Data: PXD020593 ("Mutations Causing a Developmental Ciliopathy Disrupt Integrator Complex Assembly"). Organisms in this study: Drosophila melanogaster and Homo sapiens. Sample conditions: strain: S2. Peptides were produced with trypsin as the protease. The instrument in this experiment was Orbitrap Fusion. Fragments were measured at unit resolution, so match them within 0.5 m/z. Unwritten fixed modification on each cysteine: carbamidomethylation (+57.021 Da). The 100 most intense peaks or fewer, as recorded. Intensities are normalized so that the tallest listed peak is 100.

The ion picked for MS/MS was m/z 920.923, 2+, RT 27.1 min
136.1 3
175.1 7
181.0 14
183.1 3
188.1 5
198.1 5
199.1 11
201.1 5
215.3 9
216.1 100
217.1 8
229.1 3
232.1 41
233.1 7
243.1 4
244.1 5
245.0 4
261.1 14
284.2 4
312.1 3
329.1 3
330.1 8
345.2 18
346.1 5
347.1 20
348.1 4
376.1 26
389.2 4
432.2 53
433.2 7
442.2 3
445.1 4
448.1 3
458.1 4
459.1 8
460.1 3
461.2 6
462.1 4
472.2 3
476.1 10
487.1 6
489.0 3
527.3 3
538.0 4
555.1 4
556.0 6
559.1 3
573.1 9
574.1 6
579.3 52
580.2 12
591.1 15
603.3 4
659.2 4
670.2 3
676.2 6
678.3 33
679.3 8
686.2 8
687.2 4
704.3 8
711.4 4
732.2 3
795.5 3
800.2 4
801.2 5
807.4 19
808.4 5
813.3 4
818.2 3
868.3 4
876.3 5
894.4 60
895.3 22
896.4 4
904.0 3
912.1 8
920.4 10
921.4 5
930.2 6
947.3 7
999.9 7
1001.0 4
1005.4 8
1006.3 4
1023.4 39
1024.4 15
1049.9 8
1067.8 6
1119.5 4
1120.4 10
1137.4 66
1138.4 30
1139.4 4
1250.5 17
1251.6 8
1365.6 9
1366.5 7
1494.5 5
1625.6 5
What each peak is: 175.1 -> y1 +R, 232.1 -> y2 +G, 345.2 -> y3 +L, 432.2 -> y4 +S, 579.3 -> y5 +F, 678.3 -> y6 +V, 807.4 -> y7 +E, 894.4 -> y8 +S, 1023.4 -> y9 +E, 1137.4 -> y10 +N, 1250.5 -> y11 +L, 1365.6 -> y12 +D, 1625.6 -> y14 +ME, 813.3 -> y14++, 216.1 -> b2 +SQ, 347.1 -> b3 +M, 476.1 -> b4 +E, 591.1 -> b5 +D, 704.3 -> b6 +L, 818.2 -> b7 +N, 947.3 -> b8 +E, 1005.4 -> y9-H2O, 1119.5 -> y10-H2O, 1120.4 -> y10-NH3, 198.1 -> b2-H2O, 199.1 -> b2-NH3, 329.1 -> b3-H2O, 330.1 -> b3-NH3, 458.1 -> b4-H2O, 459.1 -> b4-NH3, 573.1 -> b5-H2O, 686.2 -> b6-H2O, 800.2 -> b7-H2O, 801.2 -> b7-NH3, 188.1 -> a2, 448.1 -> a4, 676.2 -> a6, 912.1 -> precursor-H2O++, 433.2 -> y4 iso1, 460.1 -> b4-NH3 iso1, 580.2 -> y5 iso1, 679.3 -> y6 iso1, 808.4 -> y7 iso1, 895.3 -> y8 iso1, 1024.4 -> y9 iso1, 1138.4 -> y10 iso1, 1251.6 -> y11 iso1, 1366.5 -> y12 iso1
Matches:
1) SQMEDLNESEVFSLGR, probability 0.99
Modifications: none
Chemical formula: C76H121N21O30S
Theoretical neutral mass: 1839.8309 Da
Backbone bonds with an ion: 14 of 15
Precursor neutral mass: 1839.831 Da